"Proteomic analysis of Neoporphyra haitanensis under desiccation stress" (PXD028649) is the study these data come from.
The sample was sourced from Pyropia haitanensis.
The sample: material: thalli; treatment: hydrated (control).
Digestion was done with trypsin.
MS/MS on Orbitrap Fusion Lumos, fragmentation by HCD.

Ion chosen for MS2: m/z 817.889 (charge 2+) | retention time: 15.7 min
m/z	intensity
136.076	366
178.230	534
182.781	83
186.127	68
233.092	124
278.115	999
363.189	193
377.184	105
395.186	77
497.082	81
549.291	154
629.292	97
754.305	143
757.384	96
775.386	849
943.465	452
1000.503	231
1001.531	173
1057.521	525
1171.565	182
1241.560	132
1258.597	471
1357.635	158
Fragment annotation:
* 363.189 = y3+ +TDK
* 549.291 = y5+ +SV
* 775.386 = y7+ +PE
* 1000.503 = y10+ +GPA
* 1057.521 = y11+ +G
* 1171.565 = y12+ +N
* 1258.597 = y13+ +S
* 278.115 = b2+ +YN
* 377.184 = b3+ +V
* 1241.560 = y13-NH3+
* 136.076 = Imm-Y
ID: YNVSNGGPAPESVTDK (confidence 0.99)
Intensity explained: 67%; Bond coverage: 8 of 15; Observed mass: 1633.763 Da